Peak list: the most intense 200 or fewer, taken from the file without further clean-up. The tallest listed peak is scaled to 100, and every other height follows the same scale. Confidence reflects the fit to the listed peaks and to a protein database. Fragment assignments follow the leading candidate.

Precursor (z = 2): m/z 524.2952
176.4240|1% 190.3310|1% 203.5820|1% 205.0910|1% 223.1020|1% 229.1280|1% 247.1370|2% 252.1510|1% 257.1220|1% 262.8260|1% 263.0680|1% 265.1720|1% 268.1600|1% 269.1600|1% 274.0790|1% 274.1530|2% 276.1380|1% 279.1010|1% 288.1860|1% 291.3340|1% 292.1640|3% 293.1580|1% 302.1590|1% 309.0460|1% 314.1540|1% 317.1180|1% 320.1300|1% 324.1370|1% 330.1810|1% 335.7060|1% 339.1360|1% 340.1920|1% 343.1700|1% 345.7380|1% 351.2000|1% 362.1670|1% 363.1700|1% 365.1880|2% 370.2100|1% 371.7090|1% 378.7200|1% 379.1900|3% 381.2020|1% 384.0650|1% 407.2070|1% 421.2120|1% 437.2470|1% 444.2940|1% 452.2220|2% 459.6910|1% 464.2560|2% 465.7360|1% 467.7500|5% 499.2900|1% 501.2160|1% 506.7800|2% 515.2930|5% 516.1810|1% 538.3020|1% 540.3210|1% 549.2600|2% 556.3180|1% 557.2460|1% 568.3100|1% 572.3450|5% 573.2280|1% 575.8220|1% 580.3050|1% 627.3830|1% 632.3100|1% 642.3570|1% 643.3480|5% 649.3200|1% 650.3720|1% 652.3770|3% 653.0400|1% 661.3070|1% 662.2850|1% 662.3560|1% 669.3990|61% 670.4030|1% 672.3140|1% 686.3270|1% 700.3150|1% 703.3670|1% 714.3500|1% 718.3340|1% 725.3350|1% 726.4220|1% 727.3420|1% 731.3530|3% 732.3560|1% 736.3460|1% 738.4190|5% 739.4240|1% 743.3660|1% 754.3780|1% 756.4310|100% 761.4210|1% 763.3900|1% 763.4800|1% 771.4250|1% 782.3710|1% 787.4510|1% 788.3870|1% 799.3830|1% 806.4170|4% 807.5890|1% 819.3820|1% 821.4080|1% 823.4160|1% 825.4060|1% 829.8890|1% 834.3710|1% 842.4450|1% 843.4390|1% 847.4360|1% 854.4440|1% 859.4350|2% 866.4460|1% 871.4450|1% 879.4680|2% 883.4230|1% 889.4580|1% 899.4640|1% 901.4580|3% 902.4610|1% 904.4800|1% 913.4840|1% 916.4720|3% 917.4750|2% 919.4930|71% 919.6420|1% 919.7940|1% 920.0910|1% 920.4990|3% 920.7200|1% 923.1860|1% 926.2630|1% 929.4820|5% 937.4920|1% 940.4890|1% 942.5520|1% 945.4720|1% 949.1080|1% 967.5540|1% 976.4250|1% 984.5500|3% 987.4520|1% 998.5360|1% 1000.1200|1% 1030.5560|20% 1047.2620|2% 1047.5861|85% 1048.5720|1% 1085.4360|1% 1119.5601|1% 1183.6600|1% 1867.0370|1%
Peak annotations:
288.1860 → y(3)
444.2940 → y(4)
572.3450 → y(5)
669.3990 → y(6)
756.4310 → y(7)
378.7200 → y(7)(2+)
919.4930 → y(8)
292.1640 → b(2)
379.1900 → b(3)
652.3770 → y(6)-NH3
738.4190 → y(7)-H2O
370.2100 → y(7)-NH3(2+)
274.1530 → b(2)-H2O
362.1670 → b(3)-NH3
743.3660 → b(6)-NH3
842.4450 → b(7)-NH3
899.4640 → b(8)-NH3
351.2000 → a(3)
515.2930 → prec-H2O(2+)
1047.5861 → prec
538.3020 → int. PQRVG
670.4030 → y(6) 13C
739.4240 → y(7)-H2O 13C
1048.5720 → prec 13C
Peptide: KYSPQRVGL - high
Modifications: none | Formula: C47H78N14O13 | Calculated mass: 1046.5873 Da | Intensity explained: 70% | Bond coverage: 6 of 8 | Order not shown by the fragments: V7-L9

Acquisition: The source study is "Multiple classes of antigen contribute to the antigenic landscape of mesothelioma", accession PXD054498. The sample was sourced from Homo sapiens. Pleural effusion cells lysed; HLA class I complexes immunoprecipitated with W6/32 on Protein A resin, eluted with 10% acetic acid, filtered through a 5 kDa cutoff; Evosep One Whisper 20 SPD, timsTOF Pro 2 DDA with iRT peptides. Sample conditions: material: pleural effusion cells; clinical group: epithelioid malignant pleural mesothelioma; extract: HLA class I peptides (W6/32 immunoprecipitation). Take into account that no protease digestion was applied to these peptides. Spectra were acquired on Bruker Daltonics timsTOF series.